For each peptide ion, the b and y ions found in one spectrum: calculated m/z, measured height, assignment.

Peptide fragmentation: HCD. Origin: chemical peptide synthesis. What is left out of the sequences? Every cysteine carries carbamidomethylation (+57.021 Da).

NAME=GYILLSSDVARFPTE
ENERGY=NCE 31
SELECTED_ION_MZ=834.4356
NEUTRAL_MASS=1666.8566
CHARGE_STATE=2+
peak	Product m/z	Int.	Ion
1	148.060	20	y(1)
2	221.092	268	b(2)
3	249.108	82	y(2)
4	334.176	999	b(3)
5	346.161	336	y(3)
6	410.222	2	y(7)++
7	447.260	399	b(4)
8	493.229	162	y(4)
9	511.251	2	y(9)++
10	560.344	72	b(5)
11	588.325	5	b(11)++
12	611.309	4	y(11)++
13	647.376	24	b(6)
14	649.330	164	y(5)
15	667.851	4	y(12)++
16	720.367	178	y(6)
17	734.408	4	b(7)
18	819.436	150	y(7)
19	849.435	9	b(8)
20	934.463	117	y(8)
21	948.504	8	b(9)
22	1019.541	5	b(10)
23	1021.495	215	y(9)
24	1108.527	637	y(10)
25	1175.642	126	b(11)
26	1221.611	287	y(11)
27	1322.710	100	b(12)
28	1334.695	123	y(12)
29	1447.779	7	y(13)

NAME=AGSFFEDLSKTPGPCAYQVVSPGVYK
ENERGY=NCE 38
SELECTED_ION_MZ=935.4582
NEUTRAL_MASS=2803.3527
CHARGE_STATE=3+
peak	Product m/z	Int.	Ion
1	129.066	104	b(2)
2	147.113	247	y(1)
3	216.098	282	b(3)
4	310.176	618	y(2)
5	363.166	144	b(4)
6	409.245	48	y(3)
7	466.266	109	y(4)
8	563.319	999	y(5)
9	650.351	464	y(6)
10	734.369	40	y(13)++
11	749.419	231	y(7)
12	754.304	47	b(7)
13	811.406	85	y(15)++
14	848.488	190	y(8)
15	976.546	91	y(9)
16	1139.609	97	y(10)
17	1183.563	57	b(11)
18	1210.647	55	y(11)
19	1621.804	85	y(15)

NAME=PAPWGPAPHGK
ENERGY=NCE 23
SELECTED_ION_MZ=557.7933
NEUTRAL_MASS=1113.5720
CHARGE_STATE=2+
peak	Product m/z	Int.	Ion
1	147.113	8	y(1)
2	169.097	83	b(2)
3	204.134	20	y(2)
4	266.150	21	b(3)
5	438.246	14	y(4)
6	452.229	14	b(4)
7	473.748	999	y(9)++
8	509.267	100	y(10)++
9	606.336	44	y(6)
10	663.357	75	y(7)
11	677.341	6	b(7)
12	849.437	30	y(8)
13	911.452	8	b(9)
14	946.489	144	y(9)
15	1017.526	24	y(10)

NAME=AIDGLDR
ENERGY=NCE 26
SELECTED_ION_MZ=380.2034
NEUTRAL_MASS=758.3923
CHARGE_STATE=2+
peak	Product m/z	Int.	Ion
1	175.119	93	y(1)
2	185.128	139	b(2)
3	290.146	23	y(2)
4	300.155	15	b(3)
5	344.685	8	y(6)++
6	357.177	4	b(4)
7	403.230	15	y(3)
8	460.251	325	y(4)
9	575.278	999	y(5)
10	688.362	26	y(6)

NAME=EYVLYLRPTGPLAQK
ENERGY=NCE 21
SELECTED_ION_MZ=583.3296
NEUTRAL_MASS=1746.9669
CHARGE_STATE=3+
peak	Product m/z	Int.	Ion
1	147.113	6	y(1)
2	275.171	4	y(2)
3	278.676	6	y(5)++
4	293.113	112	b(2)
5	392.182	54	b(3)
6	406.237	22	y(8)++
7	469.261	4	b(7)++
8	484.288	123	y(9)++
9	505.266	12	b(4)
10	540.830	500	y(10)++
11	556.345	6	y(5)
12	613.367	14	y(6)
13	622.362	999	y(11)++
14	668.329	6	b(5)
15	678.904	727	y(12)++
16	714.414	3	y(7)
17	728.438	346	y(13)++
18	781.413	3	b(6)
19	809.969	15	y(14)++
20	811.467	67	y(8)
21	937.514	2	b(7)